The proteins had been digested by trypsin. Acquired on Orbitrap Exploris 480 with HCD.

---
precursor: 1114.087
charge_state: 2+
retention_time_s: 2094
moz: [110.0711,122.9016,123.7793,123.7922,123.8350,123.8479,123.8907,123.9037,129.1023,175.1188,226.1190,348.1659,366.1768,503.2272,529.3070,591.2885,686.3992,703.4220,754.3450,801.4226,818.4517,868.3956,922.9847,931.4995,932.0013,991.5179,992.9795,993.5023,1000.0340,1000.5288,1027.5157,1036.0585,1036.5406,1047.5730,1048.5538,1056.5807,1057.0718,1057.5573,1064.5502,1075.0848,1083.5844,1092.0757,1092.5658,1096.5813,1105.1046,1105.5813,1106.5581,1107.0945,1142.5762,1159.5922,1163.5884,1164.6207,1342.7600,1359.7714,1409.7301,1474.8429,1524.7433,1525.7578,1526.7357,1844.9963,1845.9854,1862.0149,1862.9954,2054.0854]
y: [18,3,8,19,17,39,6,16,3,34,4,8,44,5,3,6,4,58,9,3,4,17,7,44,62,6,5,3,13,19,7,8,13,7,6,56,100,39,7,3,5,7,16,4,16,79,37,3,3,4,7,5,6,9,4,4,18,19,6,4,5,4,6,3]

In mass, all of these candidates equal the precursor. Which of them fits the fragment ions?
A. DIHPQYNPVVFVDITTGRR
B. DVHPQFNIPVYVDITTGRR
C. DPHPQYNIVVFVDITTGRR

(A)

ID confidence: high
Labelled peaks:
175.1188	y1
703.4220	y6
818.4517	y7
1359.7714	y12
1862.0149	y16
931.4995	y16^2+
1000.0340	y17^2+
1056.5807	y18^2+
366.1768	b3
591.2885	b5
754.3450	b6
868.3956	b7
1163.5884	b10
1409.7301	b12
1524.7433	b13
686.3992	y6-NH3
801.4226	y7-NH3
1047.5730	y9-NH3
1342.7600	y12-NH3
1844.9963	y16-NH3
922.9847	y16-NH3^2+
991.5179	y17-NH3^2+
348.1659	b3-H2O
1105.5813	precursor-NH3^2+
226.1190	internal PQ
503.2272	internal PQYN
110.0711	imm H
932.0013	y16^2+ isotope
1000.5288	y17^2+ isotope
1525.7578	b13 isotope
1845.9854	y16-NH3 isotope